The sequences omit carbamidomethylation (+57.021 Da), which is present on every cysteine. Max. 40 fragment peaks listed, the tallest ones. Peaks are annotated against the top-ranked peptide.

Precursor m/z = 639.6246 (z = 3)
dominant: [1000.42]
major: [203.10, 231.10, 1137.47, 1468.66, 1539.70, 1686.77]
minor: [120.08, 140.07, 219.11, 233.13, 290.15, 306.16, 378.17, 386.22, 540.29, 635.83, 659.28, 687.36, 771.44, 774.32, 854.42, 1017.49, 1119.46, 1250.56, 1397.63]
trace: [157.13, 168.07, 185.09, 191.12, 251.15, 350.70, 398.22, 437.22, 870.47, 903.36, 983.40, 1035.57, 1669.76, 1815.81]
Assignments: F immonium at 120.08, internal FA-CO at 191.12, a2 at 203.10, internal FA at 219.11, b2 at 231.10, internal LH at 251.15, internal FAA at 290.15, y2 at 306.16, b3 at 378.17, internal FLH at 398.22, internal FAAF at 437.22, y6 at 774.32, y7 at 903.36, y8 at 1000.42, y9-H2O at 1119.46, y9 at 1137.47, y10 at 1250.56, y11 at 1397.63, y12 at 1468.66, y13 at 1539.70, y14 at 1686.77, y15 at 1815.81
Possible peptides:
1. TEFAAFLHPEDHSEMR, probability 0.99
PTMs: none | Calculated mass: 1915.8523 Da | Mass error: -0.2 ppm | Share of listed intensity explained: 80% | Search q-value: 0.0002 | Observed mass: 1915.852 Da

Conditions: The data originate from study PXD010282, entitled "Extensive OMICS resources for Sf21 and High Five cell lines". The study covers Spodoptera frugiperda and Trichoplusia ni. Recorded for this sample: strain: High Five; material: cells; extract: tryptic peptides, high pH reversed-phase prefractionated; method: MaxQuant Andromeda peak list, HCD FTMS. The digestion used trypsin. Charge deconvolution was applied to those fragments whose charge was readable.